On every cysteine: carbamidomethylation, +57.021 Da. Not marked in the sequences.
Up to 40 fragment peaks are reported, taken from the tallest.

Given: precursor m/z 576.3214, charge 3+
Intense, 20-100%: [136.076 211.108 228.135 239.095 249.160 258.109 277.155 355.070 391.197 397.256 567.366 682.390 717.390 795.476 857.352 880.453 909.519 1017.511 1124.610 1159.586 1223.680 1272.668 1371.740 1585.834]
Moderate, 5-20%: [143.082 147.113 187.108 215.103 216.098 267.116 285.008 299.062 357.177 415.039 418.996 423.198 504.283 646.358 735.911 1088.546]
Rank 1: VQYIVSQNIDGLHLK
Reliability: almost certain, 99%
Other candidates: none
Mods: none
Formula: C78H127N21O23
Theoretical neutral mass: 1725.9414 Da
Mass error: +0.6 ppm
Intensity explained: 37%
Bonds covered: 10 of 14
Protein: protein acetyllysine N-acetyltransferase (LOC113503575, A0A7E5WL48)
Position in protein: 107-121
Taxon: Trichoplusia ni
Observed mass: 1725.942 Da
Residues whose order the peaks leave open: V1-Q2, S6-Q7, G11-L12, H13-L14
Peak assignments: 147.113 is y1, 397.256 is y3, 567.366 is y5, 682.390 is y6, 795.476 is y7, 909.519 is y8, 1124.610 is y10, 1223.680 is y11, 228.135 is b2, 391.197 is b3, 504.283 is b4, 211.108 is b2-NH3, 423.198 is internal-DGLH, 136.076 is Y immonium

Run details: Organisms in this study: Spodoptera frugiperda and Trichoplusia ni. Recorded for this sample: strain: High Five; material: cells; extract: tryptic peptides, high pH reversed-phase prefractionated; method: MaxQuant Andromeda peak list, HCD FTMS. The peptides come from proteins digested with trypsin. Note that fragments of known charge are reported as if singly charged.